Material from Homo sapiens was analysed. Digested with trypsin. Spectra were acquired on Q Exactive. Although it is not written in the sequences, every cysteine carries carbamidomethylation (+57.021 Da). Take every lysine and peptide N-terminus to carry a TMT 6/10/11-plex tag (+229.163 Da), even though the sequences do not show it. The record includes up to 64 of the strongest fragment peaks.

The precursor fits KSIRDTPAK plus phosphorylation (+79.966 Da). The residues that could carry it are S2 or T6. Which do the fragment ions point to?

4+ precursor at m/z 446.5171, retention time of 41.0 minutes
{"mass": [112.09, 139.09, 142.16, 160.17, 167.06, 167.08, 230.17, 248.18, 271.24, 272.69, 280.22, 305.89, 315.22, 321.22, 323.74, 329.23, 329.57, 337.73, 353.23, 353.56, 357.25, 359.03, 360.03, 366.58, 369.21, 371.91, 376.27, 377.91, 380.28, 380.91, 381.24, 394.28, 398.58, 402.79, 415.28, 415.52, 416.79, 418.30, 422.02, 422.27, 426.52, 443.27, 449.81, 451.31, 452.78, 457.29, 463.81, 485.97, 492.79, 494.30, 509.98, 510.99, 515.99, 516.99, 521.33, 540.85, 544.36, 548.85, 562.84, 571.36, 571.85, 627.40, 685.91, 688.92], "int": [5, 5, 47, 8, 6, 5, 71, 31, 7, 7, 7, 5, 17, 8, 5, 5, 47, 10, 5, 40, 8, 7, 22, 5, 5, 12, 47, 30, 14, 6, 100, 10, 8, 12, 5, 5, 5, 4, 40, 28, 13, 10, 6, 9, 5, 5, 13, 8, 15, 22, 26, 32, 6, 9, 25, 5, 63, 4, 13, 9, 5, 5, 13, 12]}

Result: site T6, KSIRDT(+79.97)PAK. There is a fit between b4^3 at 315.22, b2^2 at 337.73 and b5^3 at 353.56 and T6, and none between b4^3 at 315.22, b2^2 at 337.73 and b5^3 at 353.56 and S2.

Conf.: 0.95
Fragment annotation: immonium R-NH3 112.09 | whole tag 230.17 | y3^2 272.69 | b4^3 315.22 | b2^2 337.73 | b5^3 353.56 | y1 376.27 | b3^2 394.28 | p-H3PO4^4 422.02 | p-H3PO4^4 iso1 422.27 | b4-NH3^2 463.81 | b5-NH3^2 521.33 | y3 544.36 | b6-H3PO4^2 571.36 | y4-H3PO4 627.40